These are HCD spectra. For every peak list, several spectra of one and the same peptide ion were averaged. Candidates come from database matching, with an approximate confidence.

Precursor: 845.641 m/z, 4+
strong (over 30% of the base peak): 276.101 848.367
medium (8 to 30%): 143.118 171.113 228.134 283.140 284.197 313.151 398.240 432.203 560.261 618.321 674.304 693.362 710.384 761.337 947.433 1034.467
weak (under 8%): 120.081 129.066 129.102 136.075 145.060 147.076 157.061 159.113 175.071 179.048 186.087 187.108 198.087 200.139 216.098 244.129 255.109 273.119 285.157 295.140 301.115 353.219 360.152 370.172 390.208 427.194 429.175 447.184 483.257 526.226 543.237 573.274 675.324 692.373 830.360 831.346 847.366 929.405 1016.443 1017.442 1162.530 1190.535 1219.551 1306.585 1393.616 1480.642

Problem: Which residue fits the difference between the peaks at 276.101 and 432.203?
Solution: The match is arginine (R): gap 156.102, residue mass 156.101.

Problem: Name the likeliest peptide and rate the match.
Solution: GILNPSQPGQSSSSSQTSGVSSSGQSVSSNQRPC[Carbamidomethyl] - 0.99

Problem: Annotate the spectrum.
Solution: {"848.37": "y7", "276.10": "y2", "1034.47": "y9", "761.34": "y6", "710.38": "b7", "947.43": "y8", "313.15": "internal PSQ", "228.13": "internal LN", "674.30": "y5", "432.20": "y3", "143.12": "a2", "693.36": "b7-NH3", "560.26": "y4", "171.11": "b2", "284.20": "b3", "398.24": "b4", "283.14": "internal QPG", "1219.55": "y11", "295.14": "internal PSQ-H2O", "1480.64": "y14", "831.35": "y7-NH3", "273.12": "internal GQS", "179.05": "y1", "692.37": "b7-H2O", "370.17": "internal SQPG", "1306.59": "y12", "175.07": "internal SS", "1162.53": "y10", "187.11": "internal VS", "159.11": "internal VS-CO", "216.10": "internal SQ", "1017.44": "y9-NH3", "255.11": "internal GQS-H2O", "157.06": "internal SS-H2O", "198.09": "internal SQ-H2O", "1393.62": "y13", "200.14": "internal LN-CO", "543.24": "y4-NH3", "145.06": "internal SG", "830.36": "y7-H2O", "186.09": "internal GQ", "427.19": "internal NPSQ", "244.13": "internal SGV", "360.15": "internal GQSS", "147.08": "internal SS-CO"}

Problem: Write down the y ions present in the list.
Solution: y1, y2, y3, y4, y5, y6, y7, y8, y9, y10, y11, y12, y13 and y14.

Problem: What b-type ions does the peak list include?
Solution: b2, b3, b4 and b7.